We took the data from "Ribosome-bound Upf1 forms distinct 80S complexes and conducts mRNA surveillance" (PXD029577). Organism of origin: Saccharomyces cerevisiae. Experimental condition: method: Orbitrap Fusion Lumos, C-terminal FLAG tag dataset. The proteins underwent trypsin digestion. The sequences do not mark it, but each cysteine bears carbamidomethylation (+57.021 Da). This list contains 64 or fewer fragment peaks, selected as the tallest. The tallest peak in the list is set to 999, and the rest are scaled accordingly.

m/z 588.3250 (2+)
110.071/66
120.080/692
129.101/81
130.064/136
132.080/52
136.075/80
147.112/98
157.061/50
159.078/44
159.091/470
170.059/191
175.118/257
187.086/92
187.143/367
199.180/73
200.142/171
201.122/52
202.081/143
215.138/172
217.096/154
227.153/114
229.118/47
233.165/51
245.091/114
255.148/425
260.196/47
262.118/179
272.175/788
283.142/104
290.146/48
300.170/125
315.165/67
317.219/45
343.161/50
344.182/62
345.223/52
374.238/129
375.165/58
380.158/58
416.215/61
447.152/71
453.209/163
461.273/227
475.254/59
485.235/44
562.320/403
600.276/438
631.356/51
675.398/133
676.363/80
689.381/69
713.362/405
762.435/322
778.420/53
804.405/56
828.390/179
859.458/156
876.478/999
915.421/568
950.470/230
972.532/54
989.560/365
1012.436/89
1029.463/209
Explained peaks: 129.101 y1-H2O | 147.112 y1 | 159.091 imm W | 202.081 int SGG | 260.196 y2 | 272.175 a2 | 300.170 b2 | 315.165 int LNS | 317.219 y3 | 374.238 y4 | 416.215 int NSIT | 461.273 y5 | 562.320 y6 | 675.398 y7 | 762.435 y8 | 859.458 y9-NH3 | 876.478 y9 | 972.532 y10-NH3 | 989.560 y10
First choice: WLNSITSGGLK (secure)
PTMs: none
Theoretical neutral mass: 1174.6346 Da
Backbone bonds with an ion: 10 of 10
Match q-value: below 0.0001
Taxon: Saccharomyces cerevisiae